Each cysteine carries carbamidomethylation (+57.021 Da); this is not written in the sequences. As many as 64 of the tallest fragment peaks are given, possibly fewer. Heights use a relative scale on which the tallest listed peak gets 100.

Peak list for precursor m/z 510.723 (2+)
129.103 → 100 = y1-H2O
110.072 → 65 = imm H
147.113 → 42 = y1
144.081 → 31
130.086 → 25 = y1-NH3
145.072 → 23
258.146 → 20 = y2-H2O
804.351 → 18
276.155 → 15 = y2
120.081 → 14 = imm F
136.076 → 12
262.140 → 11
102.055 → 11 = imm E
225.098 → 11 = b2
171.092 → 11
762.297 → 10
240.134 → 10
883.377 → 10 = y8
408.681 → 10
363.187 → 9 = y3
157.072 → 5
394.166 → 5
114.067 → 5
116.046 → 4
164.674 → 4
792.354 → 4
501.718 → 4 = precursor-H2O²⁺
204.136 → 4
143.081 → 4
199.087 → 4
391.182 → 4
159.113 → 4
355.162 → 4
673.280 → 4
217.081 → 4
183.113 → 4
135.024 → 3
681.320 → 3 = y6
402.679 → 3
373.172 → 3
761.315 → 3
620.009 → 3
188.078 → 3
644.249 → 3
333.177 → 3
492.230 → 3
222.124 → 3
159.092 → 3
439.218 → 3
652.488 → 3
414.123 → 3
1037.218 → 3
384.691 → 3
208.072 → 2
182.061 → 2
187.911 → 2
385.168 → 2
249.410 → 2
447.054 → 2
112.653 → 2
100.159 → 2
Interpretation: HSDGNFSEK (high)
Modifications: none
Elemental formula: C42H61N13O17
Calculated monoisotopic mass: 1019.4308 Da
Backbone bonds with an ion: 6 of 8
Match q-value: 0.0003
Protein: Guanylyl cyclase C (Gucy2c, Q3UWA6)
Protein's organism: Mus musculus

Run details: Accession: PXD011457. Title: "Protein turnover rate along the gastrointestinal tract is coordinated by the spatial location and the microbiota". Species: Mus musculus. The study measures protein turnover and expression of intestinal epithelial cell proteins in mice by in vivo stable isotope labelling over time. Five intestinal segments are compared, and germ-free mice are compared with conventionally raised mice. Protein digestion was performed with trypsin. Fragmented using HCD.